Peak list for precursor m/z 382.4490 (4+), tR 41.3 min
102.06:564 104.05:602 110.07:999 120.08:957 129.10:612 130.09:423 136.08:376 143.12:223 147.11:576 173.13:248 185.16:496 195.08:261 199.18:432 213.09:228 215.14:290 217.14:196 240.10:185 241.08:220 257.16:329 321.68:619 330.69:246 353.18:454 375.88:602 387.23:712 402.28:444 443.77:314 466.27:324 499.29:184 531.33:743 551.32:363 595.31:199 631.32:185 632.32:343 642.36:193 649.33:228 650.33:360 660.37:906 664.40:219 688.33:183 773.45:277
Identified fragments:
imm M: 104.05
imm H: 110.07
imm F: 120.08
y1-H2O: 129.10
y1-NH3: 130.09
y1: 147.11
a2: 217.14
y6: 688.33
Match: MLRHMGLFDHAAK - 0.50
Neutral mass: 1525.767 Da

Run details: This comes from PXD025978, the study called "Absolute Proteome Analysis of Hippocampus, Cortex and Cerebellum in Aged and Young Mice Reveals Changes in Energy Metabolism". The biological source of the sample is Mus musculus. Experimental condition: strain: C57BL/10J; extract: SDS lysate, MED FASP LysC and trypsin digest. Protease: trypsin. Peptides were fragmented with HCD and the spectra were recorded on Q Exactive HF.